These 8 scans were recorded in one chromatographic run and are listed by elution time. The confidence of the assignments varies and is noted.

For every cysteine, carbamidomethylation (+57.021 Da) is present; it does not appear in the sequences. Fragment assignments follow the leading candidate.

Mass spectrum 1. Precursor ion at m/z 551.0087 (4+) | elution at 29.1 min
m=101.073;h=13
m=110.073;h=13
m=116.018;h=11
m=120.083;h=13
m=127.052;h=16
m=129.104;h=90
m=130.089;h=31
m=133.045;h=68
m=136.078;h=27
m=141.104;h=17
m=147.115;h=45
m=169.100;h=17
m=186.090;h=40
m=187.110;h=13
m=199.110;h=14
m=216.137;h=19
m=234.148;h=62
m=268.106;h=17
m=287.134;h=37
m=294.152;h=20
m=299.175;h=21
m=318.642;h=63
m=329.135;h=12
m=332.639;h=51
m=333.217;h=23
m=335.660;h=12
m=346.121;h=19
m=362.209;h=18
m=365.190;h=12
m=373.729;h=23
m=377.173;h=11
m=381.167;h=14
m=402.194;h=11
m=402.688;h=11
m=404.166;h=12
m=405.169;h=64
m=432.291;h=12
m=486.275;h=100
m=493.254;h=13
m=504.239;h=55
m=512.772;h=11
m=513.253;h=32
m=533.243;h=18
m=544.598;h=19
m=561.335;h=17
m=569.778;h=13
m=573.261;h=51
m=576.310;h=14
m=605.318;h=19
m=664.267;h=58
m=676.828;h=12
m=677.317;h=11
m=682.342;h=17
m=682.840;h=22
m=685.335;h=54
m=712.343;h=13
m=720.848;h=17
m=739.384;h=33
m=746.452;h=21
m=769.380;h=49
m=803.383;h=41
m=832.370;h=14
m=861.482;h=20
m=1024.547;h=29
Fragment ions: y1 +K 147.115 | y2 +S 234.148 | y3 +V 333.217 | y4 +V 432.291 | y5 +E 561.335 | y7 +GK 746.452 | y7^2 373.729 | y8 +D 861.482 | y9 +Y 1024.547 | y9^2 512.772 | y11^2 +GQ 605.318 | y12^2 +C 685.335 | y13^2 +A 720.848 | y14^2 +P 769.380 | y14^3 513.253 | b2 +(carb)-SH 268.106 | b3 +H 405.169 | b4 +V 504.239 | b5 +C 664.267 | b5^2 332.639 | b6^2 +P 381.167 | b7 +A 832.370 | y1-18 129.104 | y1-17 130.089 | y2-18 216.137 | y12-17^2 676.828 | y13-17^2 712.343 | a3 377.173 | internal PA-28 141.104 | internal PA 169.100 | internal GQ 186.090 | internal VS 187.110 | internal CPA 329.135 | internal CGQ 346.121 | imm Q 101.073 | imm H 110.073 | imm C(cam) 133.045 | imm Y 136.078
Best candidate: (carb)-SHHVCPACGQYDGKEVVSK (85%); alternatively anything else (15%)
Modified residues: carbamylation on the N-terminus | Formula: C91H141N29O31S2 | Precursor mass error: +12.1 ppm | Observed mass: 2200.006 Da

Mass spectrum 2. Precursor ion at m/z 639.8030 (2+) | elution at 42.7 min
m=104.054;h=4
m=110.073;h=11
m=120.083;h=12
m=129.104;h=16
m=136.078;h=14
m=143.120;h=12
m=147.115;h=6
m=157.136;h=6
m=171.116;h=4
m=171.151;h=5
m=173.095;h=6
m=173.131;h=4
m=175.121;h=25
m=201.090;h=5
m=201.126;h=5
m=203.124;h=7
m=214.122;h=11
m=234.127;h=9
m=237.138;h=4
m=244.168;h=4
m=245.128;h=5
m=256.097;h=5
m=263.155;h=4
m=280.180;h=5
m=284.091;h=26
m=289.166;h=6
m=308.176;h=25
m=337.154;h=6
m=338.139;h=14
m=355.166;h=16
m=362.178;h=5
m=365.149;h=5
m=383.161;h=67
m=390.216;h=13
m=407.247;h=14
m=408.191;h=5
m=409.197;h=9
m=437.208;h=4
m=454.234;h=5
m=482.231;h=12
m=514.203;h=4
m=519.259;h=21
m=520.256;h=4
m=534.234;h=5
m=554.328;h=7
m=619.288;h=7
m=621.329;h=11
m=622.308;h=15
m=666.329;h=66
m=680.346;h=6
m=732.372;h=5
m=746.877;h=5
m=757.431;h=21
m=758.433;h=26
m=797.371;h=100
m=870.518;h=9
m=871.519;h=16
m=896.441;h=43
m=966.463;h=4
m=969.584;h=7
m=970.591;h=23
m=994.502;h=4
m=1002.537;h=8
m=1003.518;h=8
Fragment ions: y1 +R 175.121 | y3 +NT 390.216 | y4 +E 519.259 | y5 +F 666.329 | y6 +M 797.371 | y7 +V 896.441 | b3 +D(-h2o)GE 284.091 | b4 +V 383.161 | b5 +V 482.231 | b4-18 365.149 | a3 256.097 | a4 355.166 | a5 454.234 | imm M 104.054 | imm F 120.083
Best candidate: D(-h2o)GEVVMFENTR (60%); alternatively DGE(-h2o)VVMFENTR (30%)
Observed mass: 1277.591 Da

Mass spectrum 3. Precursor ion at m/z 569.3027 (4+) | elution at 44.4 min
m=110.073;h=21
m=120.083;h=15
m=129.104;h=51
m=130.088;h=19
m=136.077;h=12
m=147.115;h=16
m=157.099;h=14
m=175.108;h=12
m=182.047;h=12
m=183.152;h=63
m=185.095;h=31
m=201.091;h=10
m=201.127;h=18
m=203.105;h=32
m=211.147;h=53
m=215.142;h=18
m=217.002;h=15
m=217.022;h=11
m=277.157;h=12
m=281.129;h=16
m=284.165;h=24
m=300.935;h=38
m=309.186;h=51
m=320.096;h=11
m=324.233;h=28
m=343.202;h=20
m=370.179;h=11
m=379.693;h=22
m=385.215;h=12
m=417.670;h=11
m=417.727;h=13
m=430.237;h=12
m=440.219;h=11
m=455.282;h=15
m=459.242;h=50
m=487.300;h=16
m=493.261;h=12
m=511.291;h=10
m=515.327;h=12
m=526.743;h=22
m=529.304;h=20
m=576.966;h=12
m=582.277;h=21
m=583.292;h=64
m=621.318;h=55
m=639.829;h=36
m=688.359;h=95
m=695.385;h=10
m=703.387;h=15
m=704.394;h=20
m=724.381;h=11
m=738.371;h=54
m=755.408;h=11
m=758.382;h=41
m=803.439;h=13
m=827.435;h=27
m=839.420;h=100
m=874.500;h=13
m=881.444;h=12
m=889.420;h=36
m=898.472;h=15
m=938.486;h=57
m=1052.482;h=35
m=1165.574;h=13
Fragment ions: y4 493.261 | y6 +GA 621.318 | y7 +H 758.382 | y7^2 379.693 | y8 +M 889.420 | y9 +Y 1052.482 | y9^2 526.743 | y10 +L 1165.574 | y10^2 583.292 | y11^2 +I 639.829 | y12^2 +P 688.359 | y12^3 459.242 | b5 529.304 | b8 +PSN 827.435 | b9 +A 898.472 | b2-17 211.147 | b5-18 511.291 | b7-18 695.385 | b9-17 881.444 | internal PS-28 157.099 | internal PS 185.095 | internal EA 201.091 | internal LY 277.157 | internal PIL 324.233 | internal PSNA 370.179 | internal KEAT 430.237 | internal PILY 487.300 | imm H 110.073 | imm F 120.083 | imm Y 136.077
Best candidate: VKEATPSNAPILYMHGAFGNR selected as M+1 (99%)
Modified residues: none | Formula: C101H157N29O29S | Observed mass: 2273.182 Da (M+1 peak)

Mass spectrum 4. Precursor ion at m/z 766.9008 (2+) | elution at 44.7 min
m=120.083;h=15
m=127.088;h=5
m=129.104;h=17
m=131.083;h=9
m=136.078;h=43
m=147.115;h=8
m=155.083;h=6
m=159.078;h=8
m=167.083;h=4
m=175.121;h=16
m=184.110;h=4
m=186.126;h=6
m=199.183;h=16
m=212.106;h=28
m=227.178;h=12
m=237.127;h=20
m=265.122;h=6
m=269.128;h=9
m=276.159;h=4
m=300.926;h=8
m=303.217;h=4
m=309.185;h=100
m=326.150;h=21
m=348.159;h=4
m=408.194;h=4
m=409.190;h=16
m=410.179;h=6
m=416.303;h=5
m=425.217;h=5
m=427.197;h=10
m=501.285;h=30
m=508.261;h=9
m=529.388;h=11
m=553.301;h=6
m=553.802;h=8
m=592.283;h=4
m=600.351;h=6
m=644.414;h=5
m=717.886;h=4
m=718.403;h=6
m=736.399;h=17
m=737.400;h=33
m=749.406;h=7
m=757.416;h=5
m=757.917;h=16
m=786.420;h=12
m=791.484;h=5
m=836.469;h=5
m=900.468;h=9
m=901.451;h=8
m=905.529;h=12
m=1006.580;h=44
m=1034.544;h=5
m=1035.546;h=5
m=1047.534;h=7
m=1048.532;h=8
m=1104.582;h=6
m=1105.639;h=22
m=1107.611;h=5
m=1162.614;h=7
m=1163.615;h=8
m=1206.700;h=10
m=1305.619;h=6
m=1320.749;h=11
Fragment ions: y1 +R 175.121 | y4 +PQT 501.285 | y5 +V 600.351 | y7 +GE 786.420 | y8 +N 900.468 | y9 +F 1047.534 | y11 +EE 1305.619 | b2 +LL 227.178 | a2 199.183 | imm F 120.083 | y9 isotope 1048.532
Best candidate: LLEEFNGEVPQTR selected as M+1 (75%); alternatively LIEEFNGEVPQTR selected as M+1 (25%)
Observed mass: 1531.787 Da (M+1 peak)

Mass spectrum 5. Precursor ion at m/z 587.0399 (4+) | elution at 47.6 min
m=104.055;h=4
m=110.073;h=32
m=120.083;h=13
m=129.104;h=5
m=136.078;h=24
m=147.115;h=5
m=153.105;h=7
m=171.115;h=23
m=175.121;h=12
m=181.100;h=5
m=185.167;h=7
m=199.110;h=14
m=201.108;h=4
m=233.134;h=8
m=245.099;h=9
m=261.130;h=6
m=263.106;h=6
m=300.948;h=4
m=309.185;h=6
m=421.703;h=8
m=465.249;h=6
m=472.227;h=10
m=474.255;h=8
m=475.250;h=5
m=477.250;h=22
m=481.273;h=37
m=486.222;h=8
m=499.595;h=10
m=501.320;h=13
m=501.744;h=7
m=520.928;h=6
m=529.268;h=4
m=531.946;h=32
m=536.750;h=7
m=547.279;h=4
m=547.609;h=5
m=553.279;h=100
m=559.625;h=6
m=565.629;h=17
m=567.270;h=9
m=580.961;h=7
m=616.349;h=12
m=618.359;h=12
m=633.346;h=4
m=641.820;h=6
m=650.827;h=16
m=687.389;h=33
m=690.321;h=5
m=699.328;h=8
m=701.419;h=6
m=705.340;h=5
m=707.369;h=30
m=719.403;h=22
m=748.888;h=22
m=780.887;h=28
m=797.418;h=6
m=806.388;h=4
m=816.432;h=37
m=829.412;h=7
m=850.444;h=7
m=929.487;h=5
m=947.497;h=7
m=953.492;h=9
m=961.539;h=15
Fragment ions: y1 +K 147.115 | y6 618.359 | y7 +T 719.403 | y8 +M 850.444 | y9 +P 947.497 | y9^2 474.255 | b8^2 501.744 | b9^2 +M 567.270 | b11^2 +YT 699.328 | y1-18 129.104 | y9-18 929.487 | y9-18^2 465.249 | b6-17 707.369 | b11-18^2 690.321 | imm M 104.055 | imm H 110.073 | imm Y 136.078
Best candidate: VDKLHMYDMYTPMTGEATIK selected as M+1 (90%)
Modified residues: none | Formula: C103H162N24O32S3 | Observed mass: 2344.130 Da (M+1 peak)

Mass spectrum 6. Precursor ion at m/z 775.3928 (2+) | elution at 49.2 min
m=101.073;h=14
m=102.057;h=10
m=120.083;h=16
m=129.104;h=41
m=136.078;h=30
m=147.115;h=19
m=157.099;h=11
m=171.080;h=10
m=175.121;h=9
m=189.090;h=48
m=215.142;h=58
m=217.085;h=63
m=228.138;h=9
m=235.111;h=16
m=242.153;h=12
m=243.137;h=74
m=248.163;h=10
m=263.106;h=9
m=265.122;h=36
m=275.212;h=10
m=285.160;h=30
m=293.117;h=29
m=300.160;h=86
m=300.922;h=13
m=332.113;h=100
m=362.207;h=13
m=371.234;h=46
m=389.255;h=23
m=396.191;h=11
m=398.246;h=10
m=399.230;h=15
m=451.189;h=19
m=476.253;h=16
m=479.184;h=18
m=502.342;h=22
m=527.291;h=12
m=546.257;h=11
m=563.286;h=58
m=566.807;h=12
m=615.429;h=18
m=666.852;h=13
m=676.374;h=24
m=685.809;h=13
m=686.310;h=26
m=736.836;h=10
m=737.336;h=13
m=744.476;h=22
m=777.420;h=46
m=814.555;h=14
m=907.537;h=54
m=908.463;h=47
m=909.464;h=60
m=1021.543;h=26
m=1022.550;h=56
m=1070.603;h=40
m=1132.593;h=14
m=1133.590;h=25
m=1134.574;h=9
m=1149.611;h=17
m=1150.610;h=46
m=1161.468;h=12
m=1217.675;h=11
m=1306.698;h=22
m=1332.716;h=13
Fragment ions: y1 +K 147.115 | y2 +K 275.212 | y3 +N 389.255 | y4 +L 502.342 | y5 +I 615.429 | y6 +E 744.476 | y7 +Y 907.537 | y8 +Y 1070.603 | y9 +F 1217.675 | y10^2 +D 666.852 | b2 +SE 217.085 | b3 +D 332.113 | b4 +F 479.184 | y1-18 129.104 | y8-17^2 527.291 | a2 189.090 | a4 451.189 | imm E 102.057 | imm F 120.083 | imm Y 136.078
Best candidate: SEDFYYEILNKK selected as M+1 (99%)
Modified residues: none | Formula: C72H105N15O23 | Observed mass: 1548.771 Da (M+1 peak)

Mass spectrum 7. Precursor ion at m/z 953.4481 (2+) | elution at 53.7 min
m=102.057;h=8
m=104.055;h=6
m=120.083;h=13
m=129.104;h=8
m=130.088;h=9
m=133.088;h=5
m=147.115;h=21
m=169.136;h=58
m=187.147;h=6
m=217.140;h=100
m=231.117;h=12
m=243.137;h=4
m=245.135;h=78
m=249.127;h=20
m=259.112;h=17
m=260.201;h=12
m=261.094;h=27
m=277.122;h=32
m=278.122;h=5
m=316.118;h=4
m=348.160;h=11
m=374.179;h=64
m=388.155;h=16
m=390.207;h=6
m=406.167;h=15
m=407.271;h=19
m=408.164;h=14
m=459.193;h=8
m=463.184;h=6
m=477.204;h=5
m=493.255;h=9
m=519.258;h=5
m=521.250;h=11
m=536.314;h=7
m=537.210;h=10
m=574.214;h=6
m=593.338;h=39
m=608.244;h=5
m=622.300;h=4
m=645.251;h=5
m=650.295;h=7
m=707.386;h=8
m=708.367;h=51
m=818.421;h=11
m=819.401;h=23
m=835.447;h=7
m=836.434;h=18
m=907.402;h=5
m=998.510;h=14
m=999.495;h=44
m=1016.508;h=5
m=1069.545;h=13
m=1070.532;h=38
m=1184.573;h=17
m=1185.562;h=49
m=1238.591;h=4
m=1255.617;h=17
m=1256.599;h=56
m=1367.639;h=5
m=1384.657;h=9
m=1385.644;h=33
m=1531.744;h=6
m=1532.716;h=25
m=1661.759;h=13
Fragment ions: y1 +K 147.115 | y2 +I 260.201 | y3 +F 407.271 | y4 +E 536.314 | y5 +G 593.338 | y6 +N(deam) 708.367 | y7 +Q 836.434 | y8 +Y 999.495 | y9 +A 1070.532 | y10 +D 1185.562 | y11 +A 1256.599 | y12 +E 1385.644 | y13 +F 1532.716 | y14 +E 1661.759 | b2 +LM 245.135 | b3 +E 374.179 | b4 +F 521.250 | b5 +E 650.295 | b8 +ADA 907.402 | y1-18 129.104 | y1-17 130.088 | y7-18 818.421 | y7-17 819.401 | y11-18 1238.591 | y12-18 1367.639 | a2 217.140 | a4 493.255 | a5 622.300 | internal EF-28 249.127 | internal EF-18 259.112 | internal ME 261.094 | internal EF 277.122 | internal EAD 316.118 | internal FEA 348.160 | internal EFE-18 388.155 | internal EFI 390.207 | internal EFE 406.167 | internal MEF 408.164 | internal EFEA 477.204 | internal MEFE 537.210 | imm E 102.057 | imm M 104.055 | imm F 120.083
Best candidate: LMEFEADAYQN(deam)GEFIK (99%)
Modified residues: deamidation on N11 | Formula: C86H124N18O29S | Precursor mass error: +16.5 ppm | Observed mass: 1904.882 Da

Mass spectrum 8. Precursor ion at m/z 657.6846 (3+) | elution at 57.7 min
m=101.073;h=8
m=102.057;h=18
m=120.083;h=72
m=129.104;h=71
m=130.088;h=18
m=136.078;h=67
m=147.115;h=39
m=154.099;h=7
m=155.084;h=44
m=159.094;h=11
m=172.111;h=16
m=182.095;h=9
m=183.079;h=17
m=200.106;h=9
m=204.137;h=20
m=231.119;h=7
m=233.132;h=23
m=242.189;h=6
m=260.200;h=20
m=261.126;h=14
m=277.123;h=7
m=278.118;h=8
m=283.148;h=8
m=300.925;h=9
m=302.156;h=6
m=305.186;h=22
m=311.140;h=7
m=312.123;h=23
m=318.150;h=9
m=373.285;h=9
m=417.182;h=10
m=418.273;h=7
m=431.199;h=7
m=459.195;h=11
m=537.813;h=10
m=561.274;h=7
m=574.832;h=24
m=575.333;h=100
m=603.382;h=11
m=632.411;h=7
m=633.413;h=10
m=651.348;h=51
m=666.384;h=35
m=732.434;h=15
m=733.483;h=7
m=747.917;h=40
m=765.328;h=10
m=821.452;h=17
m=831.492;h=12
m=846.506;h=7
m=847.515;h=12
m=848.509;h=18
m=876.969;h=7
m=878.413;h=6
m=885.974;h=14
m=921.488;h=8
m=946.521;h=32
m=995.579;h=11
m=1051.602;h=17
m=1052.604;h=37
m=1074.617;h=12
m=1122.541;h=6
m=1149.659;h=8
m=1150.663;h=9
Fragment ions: y1 +K 147.115 | y2 +L 260.200 | y3 +L 373.285 | y5 +TE 603.382 | y7 +VE 831.492 | y8 +D 946.521 | y9 +K 1074.617 | y9^2 537.813 | y12^2 +GSL 666.384 | y13^2 +Y 747.917 | y14^2 +F 821.452 | y15^2 +E 885.974 | y16^2 +A 921.488 | b2 +QA 200.106 | y1-18 129.104 | y1-17 130.088 | y2-18 242.189 | y15-18^2 876.969 | b2-18 182.095 | b2-17 183.079 | b3-18 311.140 | b3-17 312.123 | b4-17 459.195 | b7-18 765.328 | b8-18 878.413 | b10-18^2 561.274 | a1 101.073 | a2 172.111 | parent-18^3 651.348 | internal EF 277.123 | imm E 102.057 | imm F 120.083 | imm Y 136.078
Best candidate: QAEFYGSLKDVETELLK selected as M+1 (99%)
Modified residues: none | Formula: C89H140N20O30 | Observed mass: 1970.032 Da (M+1 peak)

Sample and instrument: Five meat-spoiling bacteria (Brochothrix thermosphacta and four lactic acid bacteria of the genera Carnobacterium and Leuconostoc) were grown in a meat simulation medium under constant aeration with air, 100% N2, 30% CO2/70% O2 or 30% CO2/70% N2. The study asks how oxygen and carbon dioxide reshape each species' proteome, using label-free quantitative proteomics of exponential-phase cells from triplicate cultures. The sample: material: bacterial cells; medium: meat simulation medium; time: exponential growth phase. Peptides were generated by digestion with trypsin. Tandem mass spectra were obtained on Q Exactive HF-X by means of HCD fragmentation.